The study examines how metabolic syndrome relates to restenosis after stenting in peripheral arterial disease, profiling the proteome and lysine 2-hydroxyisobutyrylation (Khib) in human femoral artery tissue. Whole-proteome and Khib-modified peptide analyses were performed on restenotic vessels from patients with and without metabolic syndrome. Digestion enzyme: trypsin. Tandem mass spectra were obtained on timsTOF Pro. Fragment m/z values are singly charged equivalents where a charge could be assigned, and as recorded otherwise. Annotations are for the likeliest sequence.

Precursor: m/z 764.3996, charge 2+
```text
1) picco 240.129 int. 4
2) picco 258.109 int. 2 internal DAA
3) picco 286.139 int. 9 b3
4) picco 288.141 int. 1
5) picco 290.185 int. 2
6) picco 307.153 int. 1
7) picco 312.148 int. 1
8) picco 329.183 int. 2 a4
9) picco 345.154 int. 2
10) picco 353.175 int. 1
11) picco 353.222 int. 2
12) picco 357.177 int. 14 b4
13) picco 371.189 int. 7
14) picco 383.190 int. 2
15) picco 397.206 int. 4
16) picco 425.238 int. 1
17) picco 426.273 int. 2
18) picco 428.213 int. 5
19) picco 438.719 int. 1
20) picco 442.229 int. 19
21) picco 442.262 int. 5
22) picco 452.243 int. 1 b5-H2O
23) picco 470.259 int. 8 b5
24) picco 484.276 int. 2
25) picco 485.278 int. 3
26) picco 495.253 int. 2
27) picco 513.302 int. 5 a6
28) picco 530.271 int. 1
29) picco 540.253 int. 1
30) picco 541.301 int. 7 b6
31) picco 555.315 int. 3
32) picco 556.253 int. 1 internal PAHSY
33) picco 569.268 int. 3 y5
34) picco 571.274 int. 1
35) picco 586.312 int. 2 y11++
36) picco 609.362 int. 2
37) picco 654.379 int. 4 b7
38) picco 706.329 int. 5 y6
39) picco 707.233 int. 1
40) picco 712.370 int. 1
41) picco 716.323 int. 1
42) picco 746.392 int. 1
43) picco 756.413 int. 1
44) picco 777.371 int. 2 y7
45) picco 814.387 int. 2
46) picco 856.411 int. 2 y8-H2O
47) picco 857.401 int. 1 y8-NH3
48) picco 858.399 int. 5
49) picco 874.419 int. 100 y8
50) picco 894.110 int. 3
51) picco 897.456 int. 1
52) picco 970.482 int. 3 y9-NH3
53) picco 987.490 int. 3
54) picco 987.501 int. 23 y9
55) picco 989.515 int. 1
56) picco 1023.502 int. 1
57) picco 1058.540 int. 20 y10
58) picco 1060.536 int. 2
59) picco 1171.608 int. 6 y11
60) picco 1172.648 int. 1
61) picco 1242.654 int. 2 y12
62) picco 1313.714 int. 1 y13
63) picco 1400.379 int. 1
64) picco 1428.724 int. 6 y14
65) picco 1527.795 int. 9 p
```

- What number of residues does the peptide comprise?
  Residues: 15.

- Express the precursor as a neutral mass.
  1526.785 Da, obtained as 2 × (m/z − 1.00728).

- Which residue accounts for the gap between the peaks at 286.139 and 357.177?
  Gap of 71.038 observed, consistent with residue mass 71.037 for alanine (A).

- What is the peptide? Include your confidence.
    VDAALALPAHSYSGR - confident

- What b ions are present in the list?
  b3, b4, b5, b6 and b7.

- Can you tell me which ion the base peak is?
  The peak at m/z 874.419 belongs to y8, i.e. the last 8 residues (PAHSYSGR), charge 1+.

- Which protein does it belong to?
  Vitronectin (VTN, P04004), residues 254 to 268.